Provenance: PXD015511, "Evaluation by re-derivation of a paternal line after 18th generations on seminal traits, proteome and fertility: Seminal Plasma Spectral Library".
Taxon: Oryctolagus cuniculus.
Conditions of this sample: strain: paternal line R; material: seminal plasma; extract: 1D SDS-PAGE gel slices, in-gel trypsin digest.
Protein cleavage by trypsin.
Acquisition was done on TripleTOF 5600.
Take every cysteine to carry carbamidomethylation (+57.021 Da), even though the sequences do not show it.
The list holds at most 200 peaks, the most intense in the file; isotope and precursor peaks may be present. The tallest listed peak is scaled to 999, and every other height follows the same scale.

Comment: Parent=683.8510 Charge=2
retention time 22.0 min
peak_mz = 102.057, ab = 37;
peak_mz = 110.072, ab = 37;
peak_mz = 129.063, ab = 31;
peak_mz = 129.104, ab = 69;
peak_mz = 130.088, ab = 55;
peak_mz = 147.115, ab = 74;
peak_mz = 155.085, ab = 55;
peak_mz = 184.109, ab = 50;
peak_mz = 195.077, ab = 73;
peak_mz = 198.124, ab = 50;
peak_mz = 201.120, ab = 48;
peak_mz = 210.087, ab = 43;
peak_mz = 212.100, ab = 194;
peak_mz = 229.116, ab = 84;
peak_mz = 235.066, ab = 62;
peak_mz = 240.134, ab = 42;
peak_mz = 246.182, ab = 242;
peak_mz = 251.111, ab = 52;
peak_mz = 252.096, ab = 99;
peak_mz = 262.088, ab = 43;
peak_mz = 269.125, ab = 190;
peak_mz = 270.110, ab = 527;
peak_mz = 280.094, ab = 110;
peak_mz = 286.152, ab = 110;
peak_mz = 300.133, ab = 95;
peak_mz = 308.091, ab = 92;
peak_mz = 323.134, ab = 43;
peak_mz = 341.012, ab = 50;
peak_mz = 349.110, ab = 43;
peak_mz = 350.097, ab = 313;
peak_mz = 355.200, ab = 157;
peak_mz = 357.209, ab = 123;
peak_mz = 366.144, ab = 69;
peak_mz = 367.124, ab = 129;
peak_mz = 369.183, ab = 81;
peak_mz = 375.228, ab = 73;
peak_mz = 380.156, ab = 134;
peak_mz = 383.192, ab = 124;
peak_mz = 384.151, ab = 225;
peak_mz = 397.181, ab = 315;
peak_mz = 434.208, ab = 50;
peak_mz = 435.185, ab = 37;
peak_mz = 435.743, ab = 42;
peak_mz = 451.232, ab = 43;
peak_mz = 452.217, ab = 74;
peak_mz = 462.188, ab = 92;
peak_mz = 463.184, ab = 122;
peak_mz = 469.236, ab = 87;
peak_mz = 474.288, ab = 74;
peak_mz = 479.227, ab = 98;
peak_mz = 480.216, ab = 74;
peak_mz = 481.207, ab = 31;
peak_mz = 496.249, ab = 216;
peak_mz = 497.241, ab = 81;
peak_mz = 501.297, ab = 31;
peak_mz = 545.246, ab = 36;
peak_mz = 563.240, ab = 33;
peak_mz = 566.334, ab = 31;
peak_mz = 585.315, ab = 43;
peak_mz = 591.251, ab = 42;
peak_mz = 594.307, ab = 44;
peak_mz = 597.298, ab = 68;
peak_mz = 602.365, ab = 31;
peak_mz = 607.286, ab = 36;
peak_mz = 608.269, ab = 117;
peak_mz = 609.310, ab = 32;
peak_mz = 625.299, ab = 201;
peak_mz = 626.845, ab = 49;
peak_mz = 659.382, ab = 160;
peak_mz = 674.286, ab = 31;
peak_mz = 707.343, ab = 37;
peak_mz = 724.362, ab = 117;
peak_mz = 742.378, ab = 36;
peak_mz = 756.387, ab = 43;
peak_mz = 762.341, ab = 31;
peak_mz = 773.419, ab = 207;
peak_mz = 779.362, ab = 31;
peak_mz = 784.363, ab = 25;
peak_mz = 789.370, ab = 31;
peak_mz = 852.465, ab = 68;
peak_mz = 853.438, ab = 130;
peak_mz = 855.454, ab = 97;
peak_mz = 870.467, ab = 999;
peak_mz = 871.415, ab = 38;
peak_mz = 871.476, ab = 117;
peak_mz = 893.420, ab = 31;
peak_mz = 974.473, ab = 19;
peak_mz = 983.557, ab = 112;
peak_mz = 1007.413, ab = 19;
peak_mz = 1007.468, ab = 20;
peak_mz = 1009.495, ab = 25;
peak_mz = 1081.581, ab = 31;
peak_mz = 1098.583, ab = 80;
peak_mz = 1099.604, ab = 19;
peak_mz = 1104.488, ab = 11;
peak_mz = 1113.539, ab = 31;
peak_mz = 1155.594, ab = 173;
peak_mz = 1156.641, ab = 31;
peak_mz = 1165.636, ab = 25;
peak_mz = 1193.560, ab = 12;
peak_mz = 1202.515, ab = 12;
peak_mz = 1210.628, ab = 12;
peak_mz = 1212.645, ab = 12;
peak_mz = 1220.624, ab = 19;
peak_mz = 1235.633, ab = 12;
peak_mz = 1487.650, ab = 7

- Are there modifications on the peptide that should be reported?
  None to report.

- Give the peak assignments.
  102.057 is Imm-E; 129.104 is y1-18; 130.088 is y1-17; 147.115 is y1; 184.109 is a2; 195.077 is b2-17; 212.100 is b2; 246.182 is y2; 251.111 is b3-18; 252.096 is b3-17; 269.125 is b3; 270.110 is int. PGD; 300.133 is int. NGQ; 357.209 is y3-18; 366.144 is b4-18; 367.124 is b4-17; 375.228 is y3; 383.192 is int. PGDL; 384.151 is b4; 435.743 is y8^2+; 474.288 is y4; 479.227 is b5-18; 480.216 is b5-17; 497.241 is b5; 585.315 is y5-17; 602.365 is y5; 625.299 is int. PNGQVE; 626.845 is y12^2+; 659.382 is y6; 756.387 is y7-17; 773.419 is y7; 852.465 is y8-18; 853.438 is y8-17; 870.467 is y8; 871.476 is y8 13C; 893.420 is b9; 974.473 is b10-18; 983.557 is y9; 1098.583 is y10; 1104.488 is b11-17; 1155.594 is y11; 1235.633 is y12-17

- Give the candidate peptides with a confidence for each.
  NPGDLPNGQVEVK
Match probability: 0.99
Close rivals: n/a

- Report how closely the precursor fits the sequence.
  Calculated m/z: 683.8517; error: -1.0 ppm.

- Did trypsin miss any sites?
  No missed sites.

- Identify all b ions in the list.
  b2, b3, b4, b5 and b9.